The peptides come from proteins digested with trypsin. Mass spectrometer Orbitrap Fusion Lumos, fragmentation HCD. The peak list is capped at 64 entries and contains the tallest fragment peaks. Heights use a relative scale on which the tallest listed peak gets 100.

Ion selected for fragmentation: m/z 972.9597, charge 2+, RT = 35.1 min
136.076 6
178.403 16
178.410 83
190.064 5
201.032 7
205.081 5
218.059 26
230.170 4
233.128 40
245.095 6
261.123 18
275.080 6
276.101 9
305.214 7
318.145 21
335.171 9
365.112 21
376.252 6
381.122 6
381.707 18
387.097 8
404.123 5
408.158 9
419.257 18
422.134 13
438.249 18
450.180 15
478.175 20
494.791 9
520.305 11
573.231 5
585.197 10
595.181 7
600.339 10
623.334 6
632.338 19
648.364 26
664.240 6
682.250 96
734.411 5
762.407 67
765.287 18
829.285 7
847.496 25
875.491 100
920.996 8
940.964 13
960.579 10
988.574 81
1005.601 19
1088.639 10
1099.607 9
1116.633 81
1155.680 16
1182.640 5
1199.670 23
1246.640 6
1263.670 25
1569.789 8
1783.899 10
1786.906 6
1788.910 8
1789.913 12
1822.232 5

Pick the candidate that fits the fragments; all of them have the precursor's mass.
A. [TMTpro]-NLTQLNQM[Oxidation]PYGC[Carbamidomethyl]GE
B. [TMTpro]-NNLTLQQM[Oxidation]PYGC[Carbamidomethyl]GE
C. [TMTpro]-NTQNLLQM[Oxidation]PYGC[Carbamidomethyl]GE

C fits best.

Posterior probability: 99%
Ions assigned:
136.076  Y immonium
190.064  internal GC[Carbamidomethyl]-CO
205.081  y2
218.059  internal GC[Carbamidomethyl]
233.128  internal PY-CO
245.095  internal M[Oxidation]P
261.123  internal PY
275.080  internal GC[Carbamidomethyl]G
276.101  internal QM[Oxidation]
305.214  tag ion
318.145  internal PYG
365.112  y3
381.122  internal YGC[Carbamidomethyl]
404.123  y4-H2O
408.158  internal M[Oxidation]PY
419.257  b1
422.134  y4
478.175  internal PYGC[Carbamidomethyl]
520.305  b2
585.197  y5
648.364  b3
664.240  y6-H2O
682.250  y6
734.411  a4
762.407  b4
765.287  y7-CH4SO
829.285  y7
847.496  a5
875.491  b5
940.964  prec-CH4SO 2+
960.579  a6
988.574  b6
1088.639  a7
1099.607  b7-NH3
1116.633  b7
1199.670  b8-CH4SO
1246.640  b8-NH3
1263.670  b8